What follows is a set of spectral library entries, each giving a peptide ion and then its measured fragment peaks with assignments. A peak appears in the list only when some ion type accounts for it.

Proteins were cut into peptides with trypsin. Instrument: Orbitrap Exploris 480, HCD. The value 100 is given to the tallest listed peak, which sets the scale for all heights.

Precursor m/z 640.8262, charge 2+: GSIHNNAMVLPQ
110.071	4	imm H
130.050	3	y_1-NH3
147.076	22	y_1
211.144	1	internal-LP
226.118	1	y_2-H2O
227.102	6	y_2-NH3
244.129	100	y_2
357.212	5	y_3
367.208	2	a_4
395.203	3	b_4
437.187	1	internal-HNNA
509.245	3	b_5
623.288	3	b_6
666.331	2	a_7
677.299	3	b_7-NH3
694.326	10	b_7
797.371	2	a_8
808.338	3	b_8-NH3
825.365	16	b_8
896.438	5	a_9
906.415	3	b_9-H2O
907.408	5	b_9-NH3
924.433	21	b_9
1009.523	2	a_10
1019.506	2	b_10-H2O
1020.492	3	b_10-NH3
1037.517	12	b_10
Confidence: near certain, 99%

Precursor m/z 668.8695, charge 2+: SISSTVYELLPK
129.102	5	y_1-H2O
130.086	2	y_1-NH3
136.075	7	imm Y
147.112	5	y_1
173.128	100	a_2
183.113	2	b_2-H2O
201.123	28	b_2
211.144	2	internal-LP
226.155	3	y_2-H2O
227.176	1	internal-LL
244.165	26	y_2
258.108	4	internal-SST-H2O
270.145	5	b_3-H2O
276.119	1	internal-SST
288.156	4	b_3
293.113	4	internal-YE
357.177	3	b_4-H2O
357.250	7	y_3
375.186	2	b_4
392.181	2	internal-VYE
406.196	6	internal-YEL
470.331	4	y_4
493.228	3	internal-TVYE
505.264	3	internal-VYEL
519.282	2	internal-YELL
599.375	5	y_5
762.439	15	y_6
861.508	8	y_7
962.558	6	y_8
1049.591	6	y_9
1136.616	23	y_10
Confidence: near certain, 99%